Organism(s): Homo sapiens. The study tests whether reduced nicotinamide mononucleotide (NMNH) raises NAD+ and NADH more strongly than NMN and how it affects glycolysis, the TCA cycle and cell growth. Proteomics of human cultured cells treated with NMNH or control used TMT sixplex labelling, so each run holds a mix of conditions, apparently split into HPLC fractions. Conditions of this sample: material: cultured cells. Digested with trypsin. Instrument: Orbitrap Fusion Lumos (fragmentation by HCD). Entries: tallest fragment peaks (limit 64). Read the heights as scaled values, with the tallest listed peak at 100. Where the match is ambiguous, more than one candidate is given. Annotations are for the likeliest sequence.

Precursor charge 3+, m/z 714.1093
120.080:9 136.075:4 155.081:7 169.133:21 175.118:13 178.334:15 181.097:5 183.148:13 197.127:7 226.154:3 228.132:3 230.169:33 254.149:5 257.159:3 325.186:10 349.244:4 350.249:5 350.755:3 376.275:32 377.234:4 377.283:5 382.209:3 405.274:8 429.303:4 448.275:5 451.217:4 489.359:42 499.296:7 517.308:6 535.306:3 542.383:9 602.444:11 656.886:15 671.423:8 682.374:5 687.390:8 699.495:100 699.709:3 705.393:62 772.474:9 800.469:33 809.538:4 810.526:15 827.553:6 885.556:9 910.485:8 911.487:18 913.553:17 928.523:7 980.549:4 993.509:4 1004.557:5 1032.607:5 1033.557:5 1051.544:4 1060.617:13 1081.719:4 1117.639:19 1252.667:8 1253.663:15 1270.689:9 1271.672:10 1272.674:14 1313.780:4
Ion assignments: 376.275 (y1), 489.359 (y2), 602.444 (y3), 699.495 (y4), 350.249 (y4^2), 827.553 (y5), 542.383 (b3), 671.423 (b4), 800.469 (b5), 913.553 (b6), 1060.617 (b7), 1117.639 (b8), 1313.780 (b10), 810.526 (y5-NH3), 448.275 (b6-H2O^2), 772.474 (a5), 885.556 (a6), 155.081 (int(GP)), 169.133 (int(PV-CO)), 197.127 (int(PV)), 228.132 (int(VQ)), 254.149 (int(GPV)), 325.186 (int(PVQ)), 382.209 (int(GPVQ)), 429.303 (int(AK[TMT6plex])), 687.390 (int(AK[TMT6plex]EE)), 120.080 (immonium F), 230.169 (cleaved tag)
Candidate sequences:
1. IAK[TMT6plex]EEIFGPVQPILK[TMT6plex] - high
Modifications: a TMT 6/10/11-plex tag on K3 and a TMT 6/10/11-plex tag on K15
Molecular formula: C96[13C]8H172N20[15N]2O25
Calculated monoisotopic mass: 2139.3073 Da
Mass error: -0.6 ppm
Matched intensity: 59%
Backbone bonds with an ion: 11 of 14
Protein match: Retinaldehyde dehydrogenase 3 (ALDH1A3, P47895)
Position in protein: 407-421
Organism: Homo sapiens
Order not shown by the fragments: I1-K3, P9-V10